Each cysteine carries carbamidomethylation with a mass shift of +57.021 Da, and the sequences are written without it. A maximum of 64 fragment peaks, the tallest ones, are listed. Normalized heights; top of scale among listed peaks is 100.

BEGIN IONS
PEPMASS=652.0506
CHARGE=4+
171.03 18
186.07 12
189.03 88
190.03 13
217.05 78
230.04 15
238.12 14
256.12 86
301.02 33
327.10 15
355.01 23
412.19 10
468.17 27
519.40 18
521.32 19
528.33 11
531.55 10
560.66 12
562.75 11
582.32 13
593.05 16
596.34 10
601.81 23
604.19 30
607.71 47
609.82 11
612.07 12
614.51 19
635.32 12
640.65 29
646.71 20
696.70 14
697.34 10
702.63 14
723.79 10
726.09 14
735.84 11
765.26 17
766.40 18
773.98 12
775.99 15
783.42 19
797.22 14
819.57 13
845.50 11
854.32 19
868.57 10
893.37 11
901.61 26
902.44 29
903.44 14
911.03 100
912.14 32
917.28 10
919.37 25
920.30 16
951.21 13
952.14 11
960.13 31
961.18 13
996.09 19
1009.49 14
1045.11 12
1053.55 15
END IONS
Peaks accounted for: 256.12 y2 +TK[+8.0142]; 186.07 y3^2 +D; 468.17 y4 +P; 604.19 y5 +K[+8.0142]; 919.37 y8 +GEE; 819.57 y14^2; 960.13 y16^2 +NS[+79.9663]; 1009.49 y17^2 +V; 1045.11 y18^2 +A; 217.05 b2 +SE; 646.71 b12^2; 238.12 y2-H2O; 911.03 y16-H3PO4^2; 607.71 y16-H3PO4^3; 996.09 y18-H3PO4^2; 1053.55 y19-H3PO4^2; 189.03 a2; 528.33 y9^2 or b10^2; 775.99 y13^2 or b14^2; 920.30 y8 isotope
Sequence: SEANDAVNS[+79.9663]STK[+8.0142]EEK[+8.0142]GEEK[+8.0142]PDTK[+8.0142]
Certainty: 0.70
Not ruled out: SEANDAVNSS[+79.9663]TK[+8.0142]EEK[+8.0142]GEEK[+8.0142]PDTK[+8.0142], probability 0.25
Localization is not certain.
Protein: Protein CASC3 (CASC3, O15234) | Species: Homo sapiens | Neutral mass: 2604.173 Da

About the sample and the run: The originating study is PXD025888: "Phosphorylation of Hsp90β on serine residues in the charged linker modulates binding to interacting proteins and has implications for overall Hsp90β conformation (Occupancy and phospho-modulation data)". The specimen is from Homo sapiens. Measured on Orbitrap Fusion. Fragments were measured at unit resolution, so match them within 0.5 m/z.